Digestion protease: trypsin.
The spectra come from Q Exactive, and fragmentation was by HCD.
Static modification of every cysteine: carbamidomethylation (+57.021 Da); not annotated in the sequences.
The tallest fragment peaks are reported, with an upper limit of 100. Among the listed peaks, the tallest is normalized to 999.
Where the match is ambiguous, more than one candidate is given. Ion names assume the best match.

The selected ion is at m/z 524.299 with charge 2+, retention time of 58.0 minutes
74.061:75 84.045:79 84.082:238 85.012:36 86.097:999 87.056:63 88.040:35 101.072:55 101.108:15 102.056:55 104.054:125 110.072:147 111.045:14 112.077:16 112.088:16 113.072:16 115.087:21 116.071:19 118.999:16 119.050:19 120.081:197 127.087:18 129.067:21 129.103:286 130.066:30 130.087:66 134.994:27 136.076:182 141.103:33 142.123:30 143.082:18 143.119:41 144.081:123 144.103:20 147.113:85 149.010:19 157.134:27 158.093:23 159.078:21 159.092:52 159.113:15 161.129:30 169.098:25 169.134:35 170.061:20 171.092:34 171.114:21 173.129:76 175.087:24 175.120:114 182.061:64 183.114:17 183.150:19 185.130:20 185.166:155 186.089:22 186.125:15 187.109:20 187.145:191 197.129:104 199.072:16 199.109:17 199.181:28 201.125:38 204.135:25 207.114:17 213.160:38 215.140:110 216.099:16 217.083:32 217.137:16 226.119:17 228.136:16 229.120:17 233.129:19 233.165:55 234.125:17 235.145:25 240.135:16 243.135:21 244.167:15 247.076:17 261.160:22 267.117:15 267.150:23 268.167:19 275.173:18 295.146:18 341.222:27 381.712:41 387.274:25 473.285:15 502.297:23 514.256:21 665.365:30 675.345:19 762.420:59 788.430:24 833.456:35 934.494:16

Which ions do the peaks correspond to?
86.10 immonium L/I, 187.15 a2+, 136.08 immonium Y, 175.12 y1+, 215.14 b2+, 197.13 b2-H2O+, 74.06 immonium T, 762.42 y6+, 381.71 y6++, 88.04 immonium D, 833.46 y7+, 665.37 y5+, 387.27 y3+, 502.30 y4+, 158.09 y1-NH3+, 268.17 b3-H2O+, 112.09 immonium R-NH3

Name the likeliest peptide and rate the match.
ITAPYDLVR
How sure: almost certain, 99%
Also possible: n/a

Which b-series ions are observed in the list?
b2.

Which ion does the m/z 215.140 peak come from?
The annotation at m/z 215.140 is b2+, which stands for the first 2 residues (IT), charge 1+.

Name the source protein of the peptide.
UDP-N-acetylglucosamine 1-carboxyvinyltransferase (murA, A0A2C9CCM4, Kuenenia stuttgartiensis), residues 85 to 93.